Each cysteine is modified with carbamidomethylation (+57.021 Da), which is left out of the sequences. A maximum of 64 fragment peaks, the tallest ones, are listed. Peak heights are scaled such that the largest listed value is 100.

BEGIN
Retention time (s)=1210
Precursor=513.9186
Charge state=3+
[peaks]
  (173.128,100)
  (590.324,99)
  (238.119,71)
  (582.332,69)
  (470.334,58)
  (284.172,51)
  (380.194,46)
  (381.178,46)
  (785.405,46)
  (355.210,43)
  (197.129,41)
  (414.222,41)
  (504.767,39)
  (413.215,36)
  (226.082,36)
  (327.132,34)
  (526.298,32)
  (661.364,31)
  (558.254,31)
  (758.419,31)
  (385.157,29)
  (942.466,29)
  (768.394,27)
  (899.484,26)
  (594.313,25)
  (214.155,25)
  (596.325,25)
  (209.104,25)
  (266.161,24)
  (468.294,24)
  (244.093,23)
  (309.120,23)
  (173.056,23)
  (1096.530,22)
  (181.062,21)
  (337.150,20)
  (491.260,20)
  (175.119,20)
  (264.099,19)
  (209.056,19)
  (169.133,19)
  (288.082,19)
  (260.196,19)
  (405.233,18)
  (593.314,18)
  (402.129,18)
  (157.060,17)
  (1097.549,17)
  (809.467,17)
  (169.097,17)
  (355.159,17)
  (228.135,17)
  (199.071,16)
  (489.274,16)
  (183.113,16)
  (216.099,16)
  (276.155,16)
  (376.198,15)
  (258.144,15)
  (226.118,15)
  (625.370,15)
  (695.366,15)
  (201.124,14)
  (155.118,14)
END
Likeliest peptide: ENTVDGDNINIAHK
P(correct): 0.99
Elemental formula: C63H102N20O25
Precursor mass error: +1.0 ppm
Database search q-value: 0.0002
Neutral mass: 1538.734 Da
Residues whose order the peaks leave open: E1-N2, T3-V4, G6-D7, N8-I9, H13-K14
Interpreted peaks: 216.099 [a2]; 226.082 [b2-H2O]; 244.093 [b2]; 266.161 [y2-H2O]; 284.172 [y2]; 288.082 [internal DGD]; 327.132 [b3-H2O]; 355.210 [y3]; 405.233 [y7^2]; 468.294 [y4]; 491.260 [y9^2]; 582.332 [y5]; 809.467 [y7]; 1096.530 [y10]

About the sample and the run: The sample: organism: Plasmodium falciparum. The digestion used trypsin. Frag. method: HCD.